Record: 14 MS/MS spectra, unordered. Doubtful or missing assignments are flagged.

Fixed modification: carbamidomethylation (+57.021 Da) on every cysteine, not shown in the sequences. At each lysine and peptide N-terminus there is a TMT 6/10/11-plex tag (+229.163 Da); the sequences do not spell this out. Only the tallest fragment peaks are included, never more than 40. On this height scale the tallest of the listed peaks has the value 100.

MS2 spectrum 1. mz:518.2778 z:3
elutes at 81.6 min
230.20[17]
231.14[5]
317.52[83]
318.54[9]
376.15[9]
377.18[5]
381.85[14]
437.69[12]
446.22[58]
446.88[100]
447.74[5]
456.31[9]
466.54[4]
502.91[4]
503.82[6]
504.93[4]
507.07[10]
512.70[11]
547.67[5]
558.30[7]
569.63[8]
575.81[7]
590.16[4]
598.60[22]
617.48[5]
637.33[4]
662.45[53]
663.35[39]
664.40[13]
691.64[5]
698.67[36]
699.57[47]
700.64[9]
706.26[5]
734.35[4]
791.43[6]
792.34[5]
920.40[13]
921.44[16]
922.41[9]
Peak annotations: y1 (376.15), y3 2+ (317.52), y4 2+ (381.85), y5 2+ (446.22), y6 2+ (503.82), y7 2+ (569.63), b3 (662.45), b4 (791.43), b5 (920.40), p-H2O 3+ (512.70)
Shortlist: {"WMDEETRK": "85%"}
Calculated mass: 1551.8121 Da; Bond coverage: 6 of 7; From protein: Endothelin-converting enzyme 1 (ECE1, P42892)

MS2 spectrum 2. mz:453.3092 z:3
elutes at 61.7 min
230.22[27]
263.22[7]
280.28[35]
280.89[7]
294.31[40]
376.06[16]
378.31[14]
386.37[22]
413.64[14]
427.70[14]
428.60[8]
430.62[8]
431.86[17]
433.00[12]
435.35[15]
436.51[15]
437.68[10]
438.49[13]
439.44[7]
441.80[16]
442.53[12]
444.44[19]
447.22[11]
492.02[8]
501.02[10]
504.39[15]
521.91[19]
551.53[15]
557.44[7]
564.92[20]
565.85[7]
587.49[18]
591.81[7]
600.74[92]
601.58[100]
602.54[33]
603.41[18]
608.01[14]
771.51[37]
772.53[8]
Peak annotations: -
Shortlist: no confident match

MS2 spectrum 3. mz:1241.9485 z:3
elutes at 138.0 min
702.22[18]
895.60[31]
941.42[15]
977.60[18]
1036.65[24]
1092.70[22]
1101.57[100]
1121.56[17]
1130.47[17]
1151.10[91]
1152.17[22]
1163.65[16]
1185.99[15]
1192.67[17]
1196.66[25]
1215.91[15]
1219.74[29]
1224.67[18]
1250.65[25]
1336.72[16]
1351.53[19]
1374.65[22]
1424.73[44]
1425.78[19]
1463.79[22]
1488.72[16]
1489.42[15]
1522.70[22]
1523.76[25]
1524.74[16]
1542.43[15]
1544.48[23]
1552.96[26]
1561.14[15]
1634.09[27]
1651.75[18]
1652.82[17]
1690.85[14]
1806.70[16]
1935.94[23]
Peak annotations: -
Shortlist: not identified

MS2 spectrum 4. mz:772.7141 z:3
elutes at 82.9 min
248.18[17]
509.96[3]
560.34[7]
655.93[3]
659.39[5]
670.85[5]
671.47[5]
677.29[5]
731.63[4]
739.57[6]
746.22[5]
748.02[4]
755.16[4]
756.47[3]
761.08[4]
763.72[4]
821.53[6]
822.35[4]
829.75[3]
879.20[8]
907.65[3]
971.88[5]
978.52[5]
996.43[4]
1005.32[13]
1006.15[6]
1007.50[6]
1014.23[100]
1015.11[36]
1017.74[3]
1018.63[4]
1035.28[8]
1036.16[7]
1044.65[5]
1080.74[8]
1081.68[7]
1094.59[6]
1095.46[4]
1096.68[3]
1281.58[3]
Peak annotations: -
Shortlist: no confident match

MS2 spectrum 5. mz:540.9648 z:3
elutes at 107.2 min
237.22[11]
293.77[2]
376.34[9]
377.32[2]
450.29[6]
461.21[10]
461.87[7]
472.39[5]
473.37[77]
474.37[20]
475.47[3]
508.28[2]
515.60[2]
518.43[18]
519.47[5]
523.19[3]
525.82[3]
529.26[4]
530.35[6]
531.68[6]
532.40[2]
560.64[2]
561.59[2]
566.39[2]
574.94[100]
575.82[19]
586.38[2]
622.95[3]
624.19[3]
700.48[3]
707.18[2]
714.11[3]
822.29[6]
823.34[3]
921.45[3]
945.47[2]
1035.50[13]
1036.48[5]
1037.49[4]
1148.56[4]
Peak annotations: y1 (376.34), y2 (473.37), y2 2+ (237.22), y6 2+ (461.21), y7 (1035.50), y7 2+ (518.43), b3 (586.38), b3 2+ (293.77), b8 (1148.56), b8 2+ (574.94), y1 isotope (377.32), y2 isotope (474.37), y7 isotope (1036.48)
Shortlist: {"RLSDDQGM(ox)PK": "60%"}

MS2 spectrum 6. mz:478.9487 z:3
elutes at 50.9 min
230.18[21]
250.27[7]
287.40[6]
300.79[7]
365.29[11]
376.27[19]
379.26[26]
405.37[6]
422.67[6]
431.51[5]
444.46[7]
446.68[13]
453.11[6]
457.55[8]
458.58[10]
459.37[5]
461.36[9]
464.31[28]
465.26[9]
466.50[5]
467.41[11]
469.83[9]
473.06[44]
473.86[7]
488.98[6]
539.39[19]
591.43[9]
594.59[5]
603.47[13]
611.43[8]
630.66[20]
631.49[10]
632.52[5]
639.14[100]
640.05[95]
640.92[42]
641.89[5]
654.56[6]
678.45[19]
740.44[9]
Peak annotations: y1 (376.27), y3 (591.43), y4 (678.45), y7 3+ (365.29), b2 2+ (250.27), b4 2+ (379.26), b3-NH3 (611.43), p-H2O 3+ (473.06)
Shortlist: {"IREESNTK": "70%"}

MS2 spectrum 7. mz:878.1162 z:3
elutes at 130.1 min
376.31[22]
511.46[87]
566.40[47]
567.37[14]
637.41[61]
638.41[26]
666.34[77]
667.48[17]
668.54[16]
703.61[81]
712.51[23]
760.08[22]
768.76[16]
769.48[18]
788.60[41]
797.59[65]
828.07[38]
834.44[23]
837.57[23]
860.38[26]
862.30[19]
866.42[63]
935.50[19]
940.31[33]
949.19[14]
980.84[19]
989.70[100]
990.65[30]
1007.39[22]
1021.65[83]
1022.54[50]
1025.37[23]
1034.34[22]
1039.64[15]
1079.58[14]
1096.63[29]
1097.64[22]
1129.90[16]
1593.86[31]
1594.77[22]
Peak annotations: -
Shortlist: unknown

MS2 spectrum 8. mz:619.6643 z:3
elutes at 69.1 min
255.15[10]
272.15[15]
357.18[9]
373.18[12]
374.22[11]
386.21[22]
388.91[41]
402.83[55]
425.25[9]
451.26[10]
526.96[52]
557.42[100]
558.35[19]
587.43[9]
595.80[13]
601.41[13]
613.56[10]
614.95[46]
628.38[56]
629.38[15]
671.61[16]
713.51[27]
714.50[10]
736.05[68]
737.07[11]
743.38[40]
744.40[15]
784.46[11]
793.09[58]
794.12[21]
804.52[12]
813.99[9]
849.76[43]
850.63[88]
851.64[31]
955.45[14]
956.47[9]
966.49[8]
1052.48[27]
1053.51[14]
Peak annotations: -
Shortlist: no reliable match

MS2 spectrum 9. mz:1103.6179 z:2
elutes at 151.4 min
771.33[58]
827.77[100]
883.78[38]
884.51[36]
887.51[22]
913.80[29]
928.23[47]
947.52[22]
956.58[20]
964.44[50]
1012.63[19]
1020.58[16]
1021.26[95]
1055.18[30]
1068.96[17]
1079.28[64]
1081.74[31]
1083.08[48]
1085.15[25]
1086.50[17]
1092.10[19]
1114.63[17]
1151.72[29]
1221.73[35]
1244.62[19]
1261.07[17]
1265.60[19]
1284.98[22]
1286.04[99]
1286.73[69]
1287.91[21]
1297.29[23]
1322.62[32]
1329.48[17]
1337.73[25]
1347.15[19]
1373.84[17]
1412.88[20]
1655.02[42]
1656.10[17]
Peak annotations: -
Shortlist: none found

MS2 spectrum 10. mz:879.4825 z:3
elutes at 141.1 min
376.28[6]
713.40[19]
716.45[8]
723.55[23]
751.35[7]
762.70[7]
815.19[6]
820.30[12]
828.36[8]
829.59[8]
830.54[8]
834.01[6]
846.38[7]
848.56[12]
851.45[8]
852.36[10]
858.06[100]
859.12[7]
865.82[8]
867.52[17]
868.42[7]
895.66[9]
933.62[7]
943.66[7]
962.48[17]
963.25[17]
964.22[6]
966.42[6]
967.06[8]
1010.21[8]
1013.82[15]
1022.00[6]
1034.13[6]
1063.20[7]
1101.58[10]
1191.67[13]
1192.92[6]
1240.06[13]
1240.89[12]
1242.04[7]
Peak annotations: -
Shortlist: no reliable match

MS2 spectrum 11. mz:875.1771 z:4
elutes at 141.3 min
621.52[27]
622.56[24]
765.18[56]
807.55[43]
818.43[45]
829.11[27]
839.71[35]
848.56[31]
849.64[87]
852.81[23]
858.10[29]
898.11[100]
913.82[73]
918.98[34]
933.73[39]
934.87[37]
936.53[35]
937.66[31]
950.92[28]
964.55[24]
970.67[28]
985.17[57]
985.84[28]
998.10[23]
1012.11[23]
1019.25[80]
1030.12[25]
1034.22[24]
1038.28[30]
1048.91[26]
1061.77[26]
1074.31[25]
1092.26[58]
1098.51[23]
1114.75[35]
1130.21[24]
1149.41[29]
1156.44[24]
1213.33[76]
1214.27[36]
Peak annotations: -
Shortlist: unassigned

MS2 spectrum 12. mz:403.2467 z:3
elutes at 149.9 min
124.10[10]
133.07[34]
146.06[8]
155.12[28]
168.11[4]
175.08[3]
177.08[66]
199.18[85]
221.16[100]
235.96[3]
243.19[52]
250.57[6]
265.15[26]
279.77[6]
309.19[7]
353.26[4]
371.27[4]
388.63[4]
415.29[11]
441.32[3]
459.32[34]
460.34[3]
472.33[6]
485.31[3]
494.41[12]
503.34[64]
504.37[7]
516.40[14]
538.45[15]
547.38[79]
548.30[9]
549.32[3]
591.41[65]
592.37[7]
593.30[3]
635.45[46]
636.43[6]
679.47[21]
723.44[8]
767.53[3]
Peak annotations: -
Shortlist: not identified

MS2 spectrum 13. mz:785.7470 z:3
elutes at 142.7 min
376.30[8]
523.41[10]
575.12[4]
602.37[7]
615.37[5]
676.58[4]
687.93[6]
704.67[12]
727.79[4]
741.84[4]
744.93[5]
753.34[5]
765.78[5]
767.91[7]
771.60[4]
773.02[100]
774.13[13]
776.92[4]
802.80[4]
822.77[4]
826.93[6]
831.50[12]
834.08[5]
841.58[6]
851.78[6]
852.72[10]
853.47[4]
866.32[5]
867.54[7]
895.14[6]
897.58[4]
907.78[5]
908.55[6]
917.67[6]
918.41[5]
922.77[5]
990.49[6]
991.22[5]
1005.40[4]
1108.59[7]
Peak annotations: -
Shortlist: no confident match

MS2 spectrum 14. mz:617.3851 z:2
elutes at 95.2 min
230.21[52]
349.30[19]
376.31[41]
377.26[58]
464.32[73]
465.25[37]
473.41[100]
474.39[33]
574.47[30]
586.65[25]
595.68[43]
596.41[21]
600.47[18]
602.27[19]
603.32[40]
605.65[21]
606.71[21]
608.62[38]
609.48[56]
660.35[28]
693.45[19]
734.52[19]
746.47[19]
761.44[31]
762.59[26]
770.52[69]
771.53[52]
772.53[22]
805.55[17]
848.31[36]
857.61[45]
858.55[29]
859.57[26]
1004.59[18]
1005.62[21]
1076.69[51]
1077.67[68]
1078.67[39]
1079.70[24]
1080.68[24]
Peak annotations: y1 (376.31), y2 (473.41), y3 (574.47), y5 (770.52), y6 (857.61), b1 (377.26), b2 (464.32), b4 (660.35), b5 (761.44), b6 (858.55), a1 (349.30), p-H2O 2+ (608.62), y2 isotope (474.39)
Shortlist: {"FSPVTPK": "80%"}

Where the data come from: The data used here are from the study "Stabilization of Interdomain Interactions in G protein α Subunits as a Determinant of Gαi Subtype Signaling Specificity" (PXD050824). Sampled organism(s): Homo sapiens. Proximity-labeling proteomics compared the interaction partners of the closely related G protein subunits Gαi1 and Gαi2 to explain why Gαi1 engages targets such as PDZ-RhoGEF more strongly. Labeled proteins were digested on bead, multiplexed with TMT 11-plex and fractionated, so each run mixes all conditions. Protein digestion was performed with trypsin. Which instrument and fragmentation? Orbitrap Fusion and CID. Low-resolution MS/MS; allow 0.5 m/z on fragment masses.